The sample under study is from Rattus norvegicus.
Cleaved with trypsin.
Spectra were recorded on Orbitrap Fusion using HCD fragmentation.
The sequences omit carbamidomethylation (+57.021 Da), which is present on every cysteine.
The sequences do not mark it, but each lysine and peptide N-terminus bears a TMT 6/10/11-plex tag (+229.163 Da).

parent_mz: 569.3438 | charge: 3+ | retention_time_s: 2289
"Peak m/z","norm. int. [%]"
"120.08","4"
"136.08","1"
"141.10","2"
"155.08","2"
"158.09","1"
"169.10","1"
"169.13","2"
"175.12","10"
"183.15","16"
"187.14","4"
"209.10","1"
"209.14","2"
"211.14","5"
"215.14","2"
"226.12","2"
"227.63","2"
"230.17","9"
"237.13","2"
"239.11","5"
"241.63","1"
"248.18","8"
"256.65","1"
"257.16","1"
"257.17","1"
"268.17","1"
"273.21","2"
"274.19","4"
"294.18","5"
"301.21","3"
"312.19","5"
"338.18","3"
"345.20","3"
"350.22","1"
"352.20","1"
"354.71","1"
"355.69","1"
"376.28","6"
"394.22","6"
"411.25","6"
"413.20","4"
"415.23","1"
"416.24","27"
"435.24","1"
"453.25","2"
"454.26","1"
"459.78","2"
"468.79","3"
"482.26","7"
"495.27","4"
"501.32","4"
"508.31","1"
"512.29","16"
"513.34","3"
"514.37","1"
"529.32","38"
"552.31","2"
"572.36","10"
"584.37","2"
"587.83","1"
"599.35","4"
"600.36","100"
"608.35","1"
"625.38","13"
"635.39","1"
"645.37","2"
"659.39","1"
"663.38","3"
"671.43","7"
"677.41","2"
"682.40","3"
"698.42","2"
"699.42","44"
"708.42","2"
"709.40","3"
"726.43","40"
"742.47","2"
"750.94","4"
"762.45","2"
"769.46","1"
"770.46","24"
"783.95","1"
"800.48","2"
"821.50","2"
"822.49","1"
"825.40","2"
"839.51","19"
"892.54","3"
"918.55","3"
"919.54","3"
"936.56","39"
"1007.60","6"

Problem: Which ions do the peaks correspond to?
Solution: [(141.10, "int(AP-CO)"), (158.09, "y1-NH3"), (169.10, "int(AP)"), (175.12, "y1"), (183.15, "int(PL-CO)"), (187.14, "int(LT-CO)"), (209.14, "int(HV-CO)"), (211.14, "int(PL)"), (215.14, "int(LT)"), (230.17, "cleaved tag"), (237.13, "int(HV)"), (239.11, "int(TH)"), (256.65, "y4²⁺"), (257.16, "y2-NH3"), (268.17, "int(VAP)"), (273.21, "a1"), (274.19, "y2"), (294.18, "int(PLT-H2O)"), (301.21, "b1"), (312.19, "int(PLT)"), (338.18, "int(THV)"), (352.20, "int(ITH)"), (354.71, "y6-H2O²⁺"), (394.22, "y3-NH3"), (411.25, "y3"), (416.24, "b2"), (453.25, "int(TITH)"), (459.78, "y8-H2O²⁺"), (468.79, "y8²⁺"), (495.27, "y4-NH3"), (501.32, "a3"), (512.29, "y4"), (529.32, "b3"), (572.36, "a4"), (600.36, "b4"), (608.35, "y5-NH3"), (625.38, "y5"), (663.38, "int(PLTITH)"), (671.43, "a5"), (699.42, "b5"), (708.42, "y6-H2O"), (709.40, "y6-NH3"), (726.43, "y6"), (742.47, "a6"), (770.46, "b6"), (821.50, "y7-H2O"), (822.49, "y7-NH3"), (839.51, "y7"), (918.55, "y8-H2O"), (919.54, "y8-NH3"), (936.56, "y8"), (1007.60, "y9")]

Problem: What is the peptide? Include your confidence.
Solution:
#1 ADLAVAPLTITHVR: 0.99

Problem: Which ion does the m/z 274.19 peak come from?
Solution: Assignment for m/z 274.19: y2, i.e. the last 2 residues (VR), charge 1+.

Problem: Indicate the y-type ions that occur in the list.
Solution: y1, y2, y3, y4, y5, y6, y7, y8 and y9.